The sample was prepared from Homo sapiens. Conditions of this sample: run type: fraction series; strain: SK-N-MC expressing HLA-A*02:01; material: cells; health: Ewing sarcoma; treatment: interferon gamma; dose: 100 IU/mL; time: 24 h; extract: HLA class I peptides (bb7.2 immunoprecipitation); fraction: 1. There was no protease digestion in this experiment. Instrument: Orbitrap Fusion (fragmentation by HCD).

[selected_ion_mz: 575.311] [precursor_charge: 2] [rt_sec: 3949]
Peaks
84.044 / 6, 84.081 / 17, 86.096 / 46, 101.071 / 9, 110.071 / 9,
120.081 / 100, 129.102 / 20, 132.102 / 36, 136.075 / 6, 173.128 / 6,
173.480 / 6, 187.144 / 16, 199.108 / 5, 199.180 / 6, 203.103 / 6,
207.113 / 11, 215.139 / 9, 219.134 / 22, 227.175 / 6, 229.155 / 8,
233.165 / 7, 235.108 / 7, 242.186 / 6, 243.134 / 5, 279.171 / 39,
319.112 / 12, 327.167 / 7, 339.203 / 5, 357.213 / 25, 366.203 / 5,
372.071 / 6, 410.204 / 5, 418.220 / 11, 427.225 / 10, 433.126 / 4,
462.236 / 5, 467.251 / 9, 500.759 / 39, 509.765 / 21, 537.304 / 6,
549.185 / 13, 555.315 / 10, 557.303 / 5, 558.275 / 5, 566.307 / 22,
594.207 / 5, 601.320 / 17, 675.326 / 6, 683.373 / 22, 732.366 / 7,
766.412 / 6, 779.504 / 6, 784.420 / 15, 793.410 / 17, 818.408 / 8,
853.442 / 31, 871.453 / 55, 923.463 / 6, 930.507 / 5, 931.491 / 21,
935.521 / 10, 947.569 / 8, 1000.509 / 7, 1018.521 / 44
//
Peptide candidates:
1) KLDPTQTSFL [99%]
Mods: none | Chemical formula: C52H84N12O17 | Theoretical neutral mass: 1148.6077 Da | Matched intensity: 68% | Backbone bonds with an ion: 7 of 9 | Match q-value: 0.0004 | Protein match: Protein NDRG2 (NDRG2, Q9UN36) | Measured neutral mass: 1148.607 Da | Stretches of unproven order: K1-L2, P4-T5
Interpreted peaks:
m/z 132.102: y1
m/z 279.171: y2
m/z 366.203: y3
m/z 467.251: y4
m/z 793.410: y7
m/z 242.186: b2
m/z 357.213: b3
m/z 555.315: b5
m/z 683.373: b6
m/z 784.420: b7
m/z 871.453: b8
m/z 1018.521: b9
m/z 509.765: b9++
m/z 339.203: b3-H2O
m/z 537.304: b5-H2O
m/z 766.412: b7-H2O
m/z 853.442: b8-H2O
m/z 427.225: b8-H2O++
m/z 1000.509: b9-H2O
m/z 500.759: b9-H2O++
m/z 566.307: precursor-H2O++
m/z 199.108: internal PT
m/z 207.113: internal SF-CO
m/z 235.108: internal SF
m/z 327.167: internal PTQ
m/z 84.044: imm(Q-NH3)
m/z 84.081: imm(K-NH3)
m/z 86.096: imm(L/I)
m/z 101.071: imm(Q)
m/z 120.081: imm(F)